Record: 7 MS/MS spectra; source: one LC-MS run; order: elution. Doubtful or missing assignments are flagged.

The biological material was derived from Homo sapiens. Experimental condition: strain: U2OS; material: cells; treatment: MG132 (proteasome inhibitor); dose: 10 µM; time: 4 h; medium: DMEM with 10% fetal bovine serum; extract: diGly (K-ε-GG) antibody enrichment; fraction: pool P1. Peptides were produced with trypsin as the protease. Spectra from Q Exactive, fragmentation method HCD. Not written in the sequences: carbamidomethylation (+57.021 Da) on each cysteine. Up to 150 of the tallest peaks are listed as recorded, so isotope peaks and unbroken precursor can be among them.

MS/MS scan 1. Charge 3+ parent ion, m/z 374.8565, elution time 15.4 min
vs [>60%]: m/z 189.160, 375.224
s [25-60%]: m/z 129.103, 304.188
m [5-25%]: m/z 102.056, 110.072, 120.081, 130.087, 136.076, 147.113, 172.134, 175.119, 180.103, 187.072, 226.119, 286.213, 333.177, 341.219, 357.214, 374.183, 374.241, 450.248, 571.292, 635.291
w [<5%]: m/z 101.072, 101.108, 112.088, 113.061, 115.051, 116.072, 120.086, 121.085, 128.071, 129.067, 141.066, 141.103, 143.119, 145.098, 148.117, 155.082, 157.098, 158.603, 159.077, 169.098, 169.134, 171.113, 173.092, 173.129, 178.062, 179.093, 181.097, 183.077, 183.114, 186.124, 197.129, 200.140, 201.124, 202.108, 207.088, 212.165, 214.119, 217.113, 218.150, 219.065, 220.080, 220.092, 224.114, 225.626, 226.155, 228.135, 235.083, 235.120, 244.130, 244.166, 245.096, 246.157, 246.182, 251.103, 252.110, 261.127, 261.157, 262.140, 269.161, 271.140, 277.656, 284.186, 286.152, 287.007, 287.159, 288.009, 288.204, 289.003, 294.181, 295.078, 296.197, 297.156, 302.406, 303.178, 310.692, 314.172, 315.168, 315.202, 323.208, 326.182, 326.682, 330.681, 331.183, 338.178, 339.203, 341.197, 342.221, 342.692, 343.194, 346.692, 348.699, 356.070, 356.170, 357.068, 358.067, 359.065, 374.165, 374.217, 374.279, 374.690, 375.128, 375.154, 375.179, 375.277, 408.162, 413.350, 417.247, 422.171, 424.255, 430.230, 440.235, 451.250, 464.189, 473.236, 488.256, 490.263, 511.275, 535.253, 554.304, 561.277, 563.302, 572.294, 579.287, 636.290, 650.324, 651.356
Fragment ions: 175.119 y1, 303.178 y2, 450.248 y3, 225.626 y3 2+, 579.287 y4, 650.324 y5, 473.236 b3, 286.152 y2-NH3, 217.113 y3-NH3 2+, 561.277 y4-H2O, 326.182 b2-H2O, 101.072 imm Q, 102.056 imm E, 112.088 imm R-NH3, 120.081 imm F, 121.085 imm F M+1, 451.250 y3 M+1
Candidates:
  TK[GG]EAEFQR (90%)
Precursor error: +1.0 ppm; Intensity explained: 10%; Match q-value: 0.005; Residues the ladder does not order: T1-E3

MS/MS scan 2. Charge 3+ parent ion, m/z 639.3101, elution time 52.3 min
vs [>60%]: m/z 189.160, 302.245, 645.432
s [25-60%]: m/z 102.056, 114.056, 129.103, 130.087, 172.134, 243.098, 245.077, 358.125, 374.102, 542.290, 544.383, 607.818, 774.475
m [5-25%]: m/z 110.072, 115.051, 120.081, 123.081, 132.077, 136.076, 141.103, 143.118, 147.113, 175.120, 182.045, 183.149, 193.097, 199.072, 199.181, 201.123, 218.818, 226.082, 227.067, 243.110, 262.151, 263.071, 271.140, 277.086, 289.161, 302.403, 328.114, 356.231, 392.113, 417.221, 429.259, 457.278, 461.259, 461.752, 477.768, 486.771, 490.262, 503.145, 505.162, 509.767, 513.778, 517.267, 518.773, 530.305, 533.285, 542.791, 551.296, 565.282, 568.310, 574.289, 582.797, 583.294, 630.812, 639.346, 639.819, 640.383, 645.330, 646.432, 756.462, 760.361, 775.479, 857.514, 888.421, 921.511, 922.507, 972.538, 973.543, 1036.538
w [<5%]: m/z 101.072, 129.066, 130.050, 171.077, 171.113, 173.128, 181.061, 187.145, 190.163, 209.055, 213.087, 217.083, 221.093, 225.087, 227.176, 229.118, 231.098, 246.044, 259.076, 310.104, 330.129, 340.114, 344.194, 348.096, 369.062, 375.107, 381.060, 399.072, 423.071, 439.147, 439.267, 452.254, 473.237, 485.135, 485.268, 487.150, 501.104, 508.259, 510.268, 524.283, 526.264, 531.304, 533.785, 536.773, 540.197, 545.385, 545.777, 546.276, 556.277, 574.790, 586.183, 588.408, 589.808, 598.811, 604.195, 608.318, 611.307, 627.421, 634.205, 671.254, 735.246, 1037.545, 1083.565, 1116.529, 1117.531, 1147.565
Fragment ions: 175.120 y1, 289.161 y2, 417.221 y3, 530.305 y4, 645.330 y5, 760.361 y6, 888.421 y7, 1116.529 y9, 243.110 b2, 226.082 b2-NH3, 101.072 imm Q, 531.304 y4 M+1, 1117.531 y9 M+1
Candidates:
  NQSDLK[GG]DLQDDIQNR (90%)
Precursor error: +2.8 ppm; Intensity explained: 5%; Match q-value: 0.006; Residues the ladder does not order: N1-Q2, S3-K6, D7-L8

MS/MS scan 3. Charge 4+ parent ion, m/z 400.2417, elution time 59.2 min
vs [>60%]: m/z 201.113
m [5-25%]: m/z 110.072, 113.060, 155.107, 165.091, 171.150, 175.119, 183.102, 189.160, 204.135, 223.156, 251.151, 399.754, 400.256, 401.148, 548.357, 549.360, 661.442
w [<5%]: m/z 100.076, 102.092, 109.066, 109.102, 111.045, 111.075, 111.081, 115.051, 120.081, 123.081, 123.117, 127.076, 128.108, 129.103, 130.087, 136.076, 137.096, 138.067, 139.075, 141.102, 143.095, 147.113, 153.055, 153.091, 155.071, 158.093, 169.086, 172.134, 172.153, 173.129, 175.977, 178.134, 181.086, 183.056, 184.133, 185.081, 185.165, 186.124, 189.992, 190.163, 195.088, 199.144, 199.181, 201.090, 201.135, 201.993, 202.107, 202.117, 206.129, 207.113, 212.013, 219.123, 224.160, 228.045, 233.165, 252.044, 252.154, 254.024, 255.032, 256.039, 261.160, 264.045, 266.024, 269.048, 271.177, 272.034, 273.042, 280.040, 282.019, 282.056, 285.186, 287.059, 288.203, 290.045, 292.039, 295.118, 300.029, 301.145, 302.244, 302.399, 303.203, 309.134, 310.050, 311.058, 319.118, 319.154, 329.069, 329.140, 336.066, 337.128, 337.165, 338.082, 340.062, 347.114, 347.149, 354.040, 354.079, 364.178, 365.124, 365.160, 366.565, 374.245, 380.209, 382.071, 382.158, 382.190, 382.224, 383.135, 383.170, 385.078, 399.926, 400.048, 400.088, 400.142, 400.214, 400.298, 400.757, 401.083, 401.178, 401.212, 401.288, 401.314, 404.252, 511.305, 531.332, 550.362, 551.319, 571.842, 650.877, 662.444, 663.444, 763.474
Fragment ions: 147.113 y1, 204.135 y2, 303.203 y3, 404.252 y4, 551.319 y5, 763.474 y7, 571.842 y9 2+, 650.877 y11 2+, 199.144 b2, 129.103 y1-H2O, 130.087 y1-NH3, 186.124 y2-H2O, 171.150 a2, 110.072 imm H, 120.081 imm F, 111.075 imm H M+1, 172.153 a2 M+1
Candidates:
  VVVTGHK[GG]VLFTVGK (90%)
Precursor error: +1.6 ppm; Intensity explained: 15%; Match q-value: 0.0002; Residues the ladder does not order: T4-G5, H6-K7, V8-L9

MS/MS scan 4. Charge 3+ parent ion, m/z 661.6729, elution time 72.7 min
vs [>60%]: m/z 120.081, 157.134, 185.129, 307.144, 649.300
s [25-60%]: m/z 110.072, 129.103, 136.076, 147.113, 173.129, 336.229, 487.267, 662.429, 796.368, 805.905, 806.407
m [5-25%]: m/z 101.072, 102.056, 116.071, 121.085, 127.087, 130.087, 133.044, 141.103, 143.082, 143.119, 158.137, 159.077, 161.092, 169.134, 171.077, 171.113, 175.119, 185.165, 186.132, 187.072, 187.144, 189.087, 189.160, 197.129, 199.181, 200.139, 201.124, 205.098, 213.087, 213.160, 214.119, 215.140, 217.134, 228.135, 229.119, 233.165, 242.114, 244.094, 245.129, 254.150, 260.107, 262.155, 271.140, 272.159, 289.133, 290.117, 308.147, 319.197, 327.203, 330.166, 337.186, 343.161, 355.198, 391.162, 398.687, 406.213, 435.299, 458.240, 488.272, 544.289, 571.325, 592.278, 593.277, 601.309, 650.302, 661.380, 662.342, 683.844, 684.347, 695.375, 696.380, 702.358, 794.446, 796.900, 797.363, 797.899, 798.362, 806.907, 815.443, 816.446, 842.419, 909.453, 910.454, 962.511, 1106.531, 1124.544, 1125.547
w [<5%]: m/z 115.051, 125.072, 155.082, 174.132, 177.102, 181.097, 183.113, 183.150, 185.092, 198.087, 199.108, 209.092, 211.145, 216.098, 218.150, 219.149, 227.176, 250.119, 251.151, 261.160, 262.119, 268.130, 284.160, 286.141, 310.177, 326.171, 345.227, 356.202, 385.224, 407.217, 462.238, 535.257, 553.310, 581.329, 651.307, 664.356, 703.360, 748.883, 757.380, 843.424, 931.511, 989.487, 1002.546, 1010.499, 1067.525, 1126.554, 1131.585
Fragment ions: 147.113 y1, 307.144 y2, 406.213 y3, 535.257 y4, 268.130 y4 2+, 592.278 y5, 649.300 y6, 796.368 y7, 398.687 y7 2+, 909.453 y8, 1010.499 y9, 1067.525 y10, 1124.544 y11, 683.844 y12 2+, 757.380 y13 2+, 805.905 y14 2+, 185.129 b2, 272.159 b3, 129.103 y1-H2O, 130.087 y1-NH3, 289.133 y2-H2O, 290.117 y2-NH3, 1106.531 y11-H2O, 796.900 y14-H2O 2+, 254.150 b3-H2O, 355.198 b4-H2O, 157.134 a2, 115.051 int(GG), 159.077 int(AS), 161.092 int(ST-CO), 171.077 int(ST-H2O), 171.113 int(TP-CO), 177.102 int(FG-CO), 181.097 int(TP-H2O), 187.072 int(GE), 187.144 int(TL-CO), 189.087 int(ST), 197.129 int(TL-H2O), 198.087 int(GGT-H2O), 199.108 int(TP), 201.124 int(EV-CO), 205.098 int(FG), 215.140 int(TL), 216.098 int(GGT), 217.134 int(PF-CO), 229.119 int(EV), 233.165 int(LF-CO), 244.094 int(GGE), 245.129 int(PF), 260.107 int(VC), 261.160 int(LF), 262.119 int(FGG), 286.141 int(STP), 343.161 int(GGEV), 391.162 int(FGGE), 458.240 int(K[GG]GGT), 487.267 int(PFK[GG]), 544.289 int(PFK[GG]G), 601.309 int(PFK[GG]GG), 702.358 int(PFK[GG]GGT), 102.056 imm E, 120.081 imm F, 133.044 imm C(cam), 121.085 imm F M+1, 158.137 a2 M+1, 186.132 b2 M+1, 308.147 y2 M+1, 356.202 b4-H2O M+1, 407.217 y3 M+1, 488.272 int(PFK[GG]) M+1, 593.277 y5 M+1, 650.302 y6 M+1, 651.307 y6 M+2, 684.347 y12 2+ M+1, 703.360 int(PFK[GG]GGT) M+1, 806.407 y14 2+ M+1, 806.907 y14 2+ M+2, 910.454 y8 M+1, 1125.547 y11 M+1, 1126.554 y11 M+2
Candidates:
  LASTPFK[GG]GGTLFGGEVCK (99%)
Precursor error: +1.9 ppm; Intensity explained: 68%; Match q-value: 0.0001; Residues the ladder does not order: L1-A2

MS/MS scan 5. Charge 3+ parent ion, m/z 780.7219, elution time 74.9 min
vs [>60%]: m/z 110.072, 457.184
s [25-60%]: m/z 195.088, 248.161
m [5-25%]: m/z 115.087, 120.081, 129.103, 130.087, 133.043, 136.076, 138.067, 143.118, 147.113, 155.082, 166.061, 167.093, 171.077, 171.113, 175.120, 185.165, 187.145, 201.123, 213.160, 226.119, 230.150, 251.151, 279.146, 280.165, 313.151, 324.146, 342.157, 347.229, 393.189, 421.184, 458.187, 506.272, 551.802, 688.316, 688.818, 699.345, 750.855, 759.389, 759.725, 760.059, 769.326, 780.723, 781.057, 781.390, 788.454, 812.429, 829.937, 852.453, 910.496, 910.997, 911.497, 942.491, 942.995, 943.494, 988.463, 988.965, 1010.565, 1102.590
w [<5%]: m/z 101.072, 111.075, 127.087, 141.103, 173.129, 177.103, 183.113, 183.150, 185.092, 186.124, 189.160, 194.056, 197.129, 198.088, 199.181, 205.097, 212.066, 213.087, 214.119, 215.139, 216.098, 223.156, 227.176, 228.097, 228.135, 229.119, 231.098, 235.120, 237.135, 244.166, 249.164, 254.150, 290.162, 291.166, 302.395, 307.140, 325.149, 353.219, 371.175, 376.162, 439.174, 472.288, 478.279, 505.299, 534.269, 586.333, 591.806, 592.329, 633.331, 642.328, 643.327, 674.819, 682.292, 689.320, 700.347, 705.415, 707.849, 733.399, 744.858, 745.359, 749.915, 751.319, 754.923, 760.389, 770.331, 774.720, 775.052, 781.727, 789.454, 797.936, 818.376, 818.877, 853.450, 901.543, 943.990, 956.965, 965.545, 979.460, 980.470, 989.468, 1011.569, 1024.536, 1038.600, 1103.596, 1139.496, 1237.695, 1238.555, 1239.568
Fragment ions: 147.113 y1, 248.161 y2, 347.229 y3, 505.299 y5, 592.329 y6, 705.415 y7, 852.453 y8, 965.545 y9, 1102.590 y10, 551.802 y10 2+, 829.937 y15 2+, 942.491 y17 2+, 195.088 b2, 342.157 b3, 457.184 b4, 682.292 b6, 769.326 b7, 979.460 b9, 1139.496 b10, 1238.555 b11, 688.316 b12 2+, 744.858 b13 2+, 818.376 b14 2+, 129.103 y1-H2O, 130.087 y1-NH3, 230.150 y2-H2O, 788.454 y8-CH4SO, 901.543 y9-CH4SO, 1038.600 y10-CH4SO, 797.936 y15-CH4SO 2+, 910.496 y17-CH4SO 2+, 324.146 b3-H2O, 439.174 b4-H2O, 751.319 b7-H2O, 376.162 b7-H2O 2+, 988.463 b18-H2O 2+, 167.093 a2, 759.389 prec-CH4SO 3+, 774.720 prec-H2O 3+, 775.052 prec-NH3 3+, 780.723 prec 3+, 173.129 int(LS-CO), 177.103 int(GF-CO), 183.113 int(LS-H2O), 185.092 int(SP), 198.088 int(QS-H2O), 201.123 int(LS), 205.097 int(GF), 213.087 int(DP), 216.098 int(QS), 223.156 int(HI-CO), 226.119 int(PQ), 237.135 int(VH), 251.151 int(HI), 313.151 int(PQS), 371.175 int(PLC), 101.072 imm Q, 110.072 imm H, 120.081 imm F, 133.043 imm C(cam), 111.075 imm H M+1, 249.164 y2 M+1, 325.149 b3-H2O M+1, 458.187 b4 M+1, 688.818 b12 2+ M+1, 689.320 b12 2+ M+2, 745.359 b13 2+ M+1, 759.725 prec-CH4SO 3+ M+1, 760.059 prec-CH4SO 3+ M+2, 760.389 prec-CH4SO 3+ M+3, 770.331 b7 M+1, 781.057 prec 3+ M+1, 781.390 prec 3+ M+2, 781.727 prec 3+ M+3, 789.454 y8-CH4SO M+1, 818.877 b14 2+ M+1, 853.450 y8 M+1, 910.997 y17-CH4SO 2+ M+1, 911.497 y17-CH4SO 2+ M+2, 942.995 y17 2+ M+1, 943.494 y17 2+ M+2, 943.990 y17 2+ M+3, 980.470 b9 M+1, 988.965 b18-H2O 2+ M+1, 989.468 b18-H2O 2+ M+2, 1103.596 y10 M+1, 1239.568 b11 M+1
Candidates:
  HGFDPQSPLCVHIM[Oxidation]LSGTVTK (99%)
Precursor error: +1.6 ppm; Intensity explained: 71%; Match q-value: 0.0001; Residues the ladder does not order: H1-G2, P5-Q6, P8-L9, G17-T18

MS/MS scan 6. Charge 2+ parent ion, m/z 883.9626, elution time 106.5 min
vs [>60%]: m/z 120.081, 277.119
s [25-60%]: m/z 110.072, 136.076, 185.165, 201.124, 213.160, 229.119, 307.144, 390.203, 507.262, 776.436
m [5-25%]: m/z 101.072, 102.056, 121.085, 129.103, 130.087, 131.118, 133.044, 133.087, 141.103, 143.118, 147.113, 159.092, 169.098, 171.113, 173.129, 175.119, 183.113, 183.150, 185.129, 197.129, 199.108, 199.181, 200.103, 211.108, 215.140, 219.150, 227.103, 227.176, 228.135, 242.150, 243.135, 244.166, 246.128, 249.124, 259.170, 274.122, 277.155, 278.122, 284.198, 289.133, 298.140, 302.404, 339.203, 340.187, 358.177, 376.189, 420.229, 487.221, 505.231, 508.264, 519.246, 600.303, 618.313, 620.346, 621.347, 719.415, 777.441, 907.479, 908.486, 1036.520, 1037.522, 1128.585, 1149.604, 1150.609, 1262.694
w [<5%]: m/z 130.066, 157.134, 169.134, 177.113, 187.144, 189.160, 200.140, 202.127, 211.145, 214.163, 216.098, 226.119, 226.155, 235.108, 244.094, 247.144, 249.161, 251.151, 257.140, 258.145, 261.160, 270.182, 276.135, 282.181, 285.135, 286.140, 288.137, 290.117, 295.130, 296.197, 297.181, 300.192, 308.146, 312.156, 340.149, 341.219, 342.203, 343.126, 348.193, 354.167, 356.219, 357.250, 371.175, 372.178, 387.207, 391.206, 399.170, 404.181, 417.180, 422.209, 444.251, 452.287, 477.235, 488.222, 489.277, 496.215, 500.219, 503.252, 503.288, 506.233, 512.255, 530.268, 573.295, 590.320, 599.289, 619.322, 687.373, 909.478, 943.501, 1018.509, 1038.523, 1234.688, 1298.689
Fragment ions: 147.113 y1, 307.144 y2, 420.229 y3, 507.262 y4, 620.346 y5, 719.415 y6, 776.436 y7, 907.479 y8, 1036.520 y9, 1149.604 y10, 1262.694 y11, 229.119 b2, 376.189 b3, 505.231 b4, 618.313 b5, 129.103 y1-H2O, 130.087 y1-NH3, 289.133 y2-H2O, 290.117 y2-NH3, 1018.509 y9-H2O, 211.108 b2-H2O, 358.177 b3-H2O, 487.221 b4-H2O, 600.303 b5-H2O, 102.056 a1, 201.124 a2, 348.193 a3, 477.235 a4, 590.320 a5, 185.165 int(VL-CO), 199.181 int(LL-CO), 213.160 int(VL), 215.140 int(EL-CO), 219.150 int(VF-CO), 227.176 int(LL), 243.135 int(EL), 246.128 int(LC-CO), 247.144 int(VF), 249.124 int(FE-CO), 270.182 int(GVL), 274.122 int(LC), 277.119 int(FE), 282.181 int(VLS-H2O), 288.137 int(MGV), 300.192 int(VLS), 356.219 int(ELL), 390.203 int(FEL), 417.180 int(EMGV), 503.288 int(FELL), 120.081 imm F, 133.044 imm C(cam), 121.085 imm F M+1, 202.127 a2 M+1, 214.163 int(VL) M+1, 278.122 int(FE) M+1, 308.146 y2 M+1, 391.206 int(FEL) M+1, 488.222 b4-H2O M+1, 506.233 b4 M+1, 508.264 y4 M+1, 619.322 b5 M+1, 621.347 y5 M+1, 777.441 y7 M+1, 908.486 y8 M+1, 1037.522 y9 M+1, 1038.523 y9 M+2, 1150.609 y10 M+1
Candidates:
  EVFELLEMGVLSLCK (99%)
Precursor error: +6.3 ppm; Intensity explained: 67%; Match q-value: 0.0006; Residues the ladder does not order: E1-V2

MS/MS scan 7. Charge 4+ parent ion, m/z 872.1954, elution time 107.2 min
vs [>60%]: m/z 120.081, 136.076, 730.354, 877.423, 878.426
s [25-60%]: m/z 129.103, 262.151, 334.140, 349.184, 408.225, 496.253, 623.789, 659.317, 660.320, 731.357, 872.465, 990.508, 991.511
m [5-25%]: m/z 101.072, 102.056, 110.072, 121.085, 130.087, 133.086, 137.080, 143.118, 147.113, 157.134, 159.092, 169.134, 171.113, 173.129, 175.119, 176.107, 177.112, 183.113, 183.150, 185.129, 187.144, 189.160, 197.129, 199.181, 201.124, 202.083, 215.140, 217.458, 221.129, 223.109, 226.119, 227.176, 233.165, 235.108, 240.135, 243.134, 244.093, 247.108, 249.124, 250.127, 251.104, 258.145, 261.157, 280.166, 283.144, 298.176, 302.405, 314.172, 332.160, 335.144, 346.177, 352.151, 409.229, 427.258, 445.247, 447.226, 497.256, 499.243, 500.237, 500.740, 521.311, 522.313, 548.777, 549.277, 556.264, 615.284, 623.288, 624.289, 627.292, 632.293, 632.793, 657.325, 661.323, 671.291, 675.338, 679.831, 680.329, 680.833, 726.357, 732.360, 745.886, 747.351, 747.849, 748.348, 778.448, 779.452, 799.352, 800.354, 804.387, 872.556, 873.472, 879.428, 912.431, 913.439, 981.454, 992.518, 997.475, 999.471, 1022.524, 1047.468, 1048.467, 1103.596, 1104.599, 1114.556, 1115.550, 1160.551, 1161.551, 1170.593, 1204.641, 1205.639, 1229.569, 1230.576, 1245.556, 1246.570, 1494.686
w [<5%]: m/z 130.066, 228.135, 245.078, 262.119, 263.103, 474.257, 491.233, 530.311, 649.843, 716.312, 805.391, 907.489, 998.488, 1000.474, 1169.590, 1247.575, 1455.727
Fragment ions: 147.113 y1, 261.157 y2, 408.225 y3, 521.311 y4, 778.448 y7, 907.489 y8, 1022.524 y9, 1169.590 y10, 1114.556 b10, 649.843 b12 2+, 129.103 y1-H2O, 130.087 y1-NH3, 445.247 y8-H2O 2+, 997.475 b9-H2O, 499.243 b9-H2O 2+, 548.777 b10-H2O 2+, 240.135 int(ASV-H2O), 244.093 int(GDA), 258.145 int(ASV), 314.172 int(ALE), 427.258 int(IALE), 615.284 int(PPTFGD), 102.056 imm E, 120.081 imm F, 136.076 imm Y, 121.085 imm F M+1, 137.080 imm Y M+1, 409.229 y3 M+1, 522.313 y4 M+1, 549.277 b10-H2O 2+ M+1, 779.452 y7 M+1, 1115.550 b10 M+1, 1170.593 y10 M+1
Candidates:
  K[GG]PPTFGDASVIALELLNSGYEFDEGSIIFNK (60%)
  another sequence or form (40%)
Likely also present: FTPVTEEDQISYTLLFAYFSSR (3+), giving 175.119 y1, 249.124 b2, 262.151 y2, 346.177 b3, 349.184 y3, 496.253 y4, 659.317 y5, 675.338 b6, 730.354 y6, 877.423 y7, 990.508 y8, 1047.468 b9, 1103.596 y9, 1160.551 b10, 1204.641 y10, 1247.575 b11